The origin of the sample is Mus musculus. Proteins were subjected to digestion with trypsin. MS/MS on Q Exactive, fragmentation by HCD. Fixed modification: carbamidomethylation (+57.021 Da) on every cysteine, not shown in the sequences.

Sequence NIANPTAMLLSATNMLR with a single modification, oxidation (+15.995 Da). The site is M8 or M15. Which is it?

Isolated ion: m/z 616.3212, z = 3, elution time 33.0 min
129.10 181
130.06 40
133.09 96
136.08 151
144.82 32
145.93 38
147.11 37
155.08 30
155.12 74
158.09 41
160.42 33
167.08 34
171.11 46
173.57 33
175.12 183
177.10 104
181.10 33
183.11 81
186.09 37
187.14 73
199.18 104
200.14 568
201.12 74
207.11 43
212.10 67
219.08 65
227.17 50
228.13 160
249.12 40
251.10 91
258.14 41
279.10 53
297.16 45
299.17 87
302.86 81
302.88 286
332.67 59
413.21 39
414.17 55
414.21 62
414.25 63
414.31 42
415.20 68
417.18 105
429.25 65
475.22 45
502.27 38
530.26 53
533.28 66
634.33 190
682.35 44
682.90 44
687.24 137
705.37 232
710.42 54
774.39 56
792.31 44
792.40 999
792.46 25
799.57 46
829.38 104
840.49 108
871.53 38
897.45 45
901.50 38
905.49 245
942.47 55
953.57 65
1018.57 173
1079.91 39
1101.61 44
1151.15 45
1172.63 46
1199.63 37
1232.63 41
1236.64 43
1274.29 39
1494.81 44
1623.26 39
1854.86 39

M8, not M15, is consistent with y6 at 705.37, y7 at 792.40 and y8 at 905.49. Site assignment: M8 (NIANPTAM(+15.99)LLSATNMLR).

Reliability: 0.99
Fragment ions: 158.09 [y1-NH3], 175.12 [y1], 183.11 [int. LS-H2O], 186.09 [int. AN], 199.18 [int. LL-CO], 200.14 [a2], 201.12 [int. LS], 212.10 [int. NP], 219.08 [int. AM(+15.99)], 227.17 [int. LL], 228.13 [b2], 299.17 [b3], 413.21 [b4], 417.18 [int. PTAM(+15.99)], 530.26 [int. PTAM(+15.99)L], 533.28 [y4], 634.33 [y5], 682.35 [b7], 705.37 [y6], 774.39 [y7-H2O], 792.40 [y7], 829.38 [b8], 905.49 [y8], 942.47 [b9], 1018.57 [y9], 1101.61 [y10-CH4SO], 1172.63 [y11-CH4SO], 1236.64 [y11]